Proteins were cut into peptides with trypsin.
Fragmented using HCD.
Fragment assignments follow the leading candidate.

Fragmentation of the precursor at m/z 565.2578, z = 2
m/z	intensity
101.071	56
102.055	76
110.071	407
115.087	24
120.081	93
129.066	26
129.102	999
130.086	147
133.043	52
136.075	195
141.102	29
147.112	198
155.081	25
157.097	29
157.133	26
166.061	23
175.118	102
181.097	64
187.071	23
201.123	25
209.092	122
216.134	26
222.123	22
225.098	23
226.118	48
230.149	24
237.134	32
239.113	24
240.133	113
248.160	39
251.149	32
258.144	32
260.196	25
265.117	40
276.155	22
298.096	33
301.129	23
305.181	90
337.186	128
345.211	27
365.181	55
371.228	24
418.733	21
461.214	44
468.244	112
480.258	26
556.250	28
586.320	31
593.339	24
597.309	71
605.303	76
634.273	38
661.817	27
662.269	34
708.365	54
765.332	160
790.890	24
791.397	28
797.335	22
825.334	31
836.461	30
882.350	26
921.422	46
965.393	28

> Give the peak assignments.
- 129.102: y1-H2O
- 110.071: immonium H
- 147.112: y1
- 136.075: immonium Y
- 765.332: y6
- 130.086: y1-NH3
- 337.186: a4
- 209.092: b2
- 468.244: y4
- 305.181: y3
- 605.303: y5
- 181.097: a2
- 101.071: immonium Q
- 365.181: b4
- 133.043: immonium C(cam)
- 921.422: y8
- 461.214: y8^2+
- 248.160: y2
- 634.273: a6
- 662.269: b6
- 298.096: int. C[Carbamidomethyl]H
- 825.334: b7
- 157.097: int. GV
- 965.393: b9-H2O
- 556.250: parent-H2O^2+
- 882.350: b8
- 155.081: int. PG
- 230.149: y2-H2O
- 301.129: int. HY
- 797.335: a7

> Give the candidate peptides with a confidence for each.
[Gln->pyro-Glu]-QPGVC[Carbamidomethyl]HYGTK (near certain)

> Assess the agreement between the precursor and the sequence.
A theoretical m/z of 565.2584 puts the error at -1.0 ppm.

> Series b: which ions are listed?
b2, b4, b6, b7 and b8.